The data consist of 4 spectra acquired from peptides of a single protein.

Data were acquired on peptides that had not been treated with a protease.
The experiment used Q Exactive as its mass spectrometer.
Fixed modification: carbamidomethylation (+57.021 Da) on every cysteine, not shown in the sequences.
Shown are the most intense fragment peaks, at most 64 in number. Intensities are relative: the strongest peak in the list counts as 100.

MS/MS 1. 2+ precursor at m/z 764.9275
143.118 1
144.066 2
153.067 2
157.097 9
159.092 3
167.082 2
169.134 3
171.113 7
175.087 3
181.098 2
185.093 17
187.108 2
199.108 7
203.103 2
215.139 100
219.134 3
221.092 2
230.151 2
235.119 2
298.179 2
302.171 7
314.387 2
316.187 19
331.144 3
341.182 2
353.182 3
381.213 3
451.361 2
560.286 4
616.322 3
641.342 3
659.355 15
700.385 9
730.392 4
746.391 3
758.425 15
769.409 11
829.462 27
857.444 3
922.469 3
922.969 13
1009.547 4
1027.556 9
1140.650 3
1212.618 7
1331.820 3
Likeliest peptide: VACTKVVAPTISSPV
Match probability: 99%
Interpreted peaks:
y2 215.139
y3 302.171
y7 700.385
b2 171.113
b3 331.144
b5 560.286
b6 659.355
b7 758.425
b8 829.462
b10 1027.556
b11 1140.650
b6-H2O 641.342
b10-H2O 1009.547
a2 143.118
int. SP-CO 157.097
int. SP-H2O 167.082
int. PT-H2O 181.098
int. SP 185.093
int. PT 199.108
int. TK 230.151

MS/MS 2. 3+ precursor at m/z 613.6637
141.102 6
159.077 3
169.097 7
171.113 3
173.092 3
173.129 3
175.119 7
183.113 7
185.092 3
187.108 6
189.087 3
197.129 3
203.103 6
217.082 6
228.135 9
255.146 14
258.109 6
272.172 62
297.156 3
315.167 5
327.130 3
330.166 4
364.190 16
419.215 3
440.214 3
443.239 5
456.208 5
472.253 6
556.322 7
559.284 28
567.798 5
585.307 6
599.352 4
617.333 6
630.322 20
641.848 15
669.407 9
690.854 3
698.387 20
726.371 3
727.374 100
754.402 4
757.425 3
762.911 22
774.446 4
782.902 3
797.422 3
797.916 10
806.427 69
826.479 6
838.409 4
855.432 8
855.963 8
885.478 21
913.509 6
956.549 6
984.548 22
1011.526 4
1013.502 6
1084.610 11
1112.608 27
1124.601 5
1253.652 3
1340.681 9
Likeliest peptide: GAVSELLRSAQPASAEPR
Match probability: 99%
Interpreted peaks:
y1 175.119
y2 272.172
y4 472.253
y5 559.284
y6 630.322
y7 727.374
y7^2 364.190
y8 855.432
y10 1013.502
y11^2 585.307
y12^2 641.848
y13^2 698.387
y14^2 762.911
y15^2 806.427
y16^2 855.963
b3 228.135
b4 315.167
b8 826.479
b9 913.509
b10 984.548
b11 1112.608
y2-NH3 255.146
y8-NH3 838.409
y8-H2O^2 419.215
y14-NH3^2 754.402
y15-H2O^2 797.422
y15-NH3^2 797.916
b4-H2O 297.156
a10 956.549
a11 1084.610
int. PA-CO 141.102
int. SA 159.077
int. PA 169.097
int. AV 171.113
int. VS 187.108
int. SE-CO 189.087
int. SE 217.082
int. SEL 330.166
int. RSAQ 443.239
int. PASAE 456.208

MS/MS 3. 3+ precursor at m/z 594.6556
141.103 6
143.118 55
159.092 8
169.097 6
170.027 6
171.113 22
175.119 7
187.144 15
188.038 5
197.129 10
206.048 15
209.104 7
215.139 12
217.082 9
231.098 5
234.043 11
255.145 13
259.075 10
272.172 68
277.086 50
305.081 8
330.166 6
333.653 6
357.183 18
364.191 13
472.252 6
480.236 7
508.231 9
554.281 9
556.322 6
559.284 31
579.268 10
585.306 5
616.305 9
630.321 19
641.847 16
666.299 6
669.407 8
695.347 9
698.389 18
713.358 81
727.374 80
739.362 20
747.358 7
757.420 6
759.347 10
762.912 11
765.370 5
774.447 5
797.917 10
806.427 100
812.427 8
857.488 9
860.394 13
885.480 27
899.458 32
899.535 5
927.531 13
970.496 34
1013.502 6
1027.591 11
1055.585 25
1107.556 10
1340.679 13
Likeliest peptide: AVSELLRSAQPASAEPR
Match probability: 99%
Interpreted peaks:
y1 175.119
y2 272.172
y4 472.252
y5 559.284
y6 630.321
y7 727.374
y7^2 364.191
y10 1013.502
y11^2 585.306
y12^2 641.847
y13^2 698.389
y14^2 762.912
y15^2 806.427
b2 171.113
b9 927.531
b10 1055.585
y2-NH3 255.145
y15-NH3^2 797.917
a2 143.118
a9 899.535
a10 1027.591
int. PA-CO 141.103
int. PA 169.097
int. SE 217.082
int. SEL 330.166

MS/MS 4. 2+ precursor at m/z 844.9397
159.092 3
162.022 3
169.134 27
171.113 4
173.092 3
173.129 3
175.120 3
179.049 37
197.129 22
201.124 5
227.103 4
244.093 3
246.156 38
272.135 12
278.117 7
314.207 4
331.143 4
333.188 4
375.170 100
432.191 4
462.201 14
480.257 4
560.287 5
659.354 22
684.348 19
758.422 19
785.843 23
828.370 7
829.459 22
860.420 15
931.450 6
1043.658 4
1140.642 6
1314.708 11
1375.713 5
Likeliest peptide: VACTKVVAPTISSPVC
Match probability: 99%
Interpreted peaks:
y1 179.049
y2 278.117
y3 375.170
y4 462.201
y8 860.420
y9 931.450
b2 171.113
b3 331.143
b4 432.191
b5 560.287
b6 659.354
b7 758.422
b8 829.459
b11 1140.642
b13 1314.708
int. PV-CO 169.134
int. IS-CO 173.129
int. PV 197.129
int. IS 201.124

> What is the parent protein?
Talin-1 (Tln1, P26039, Mus musculus).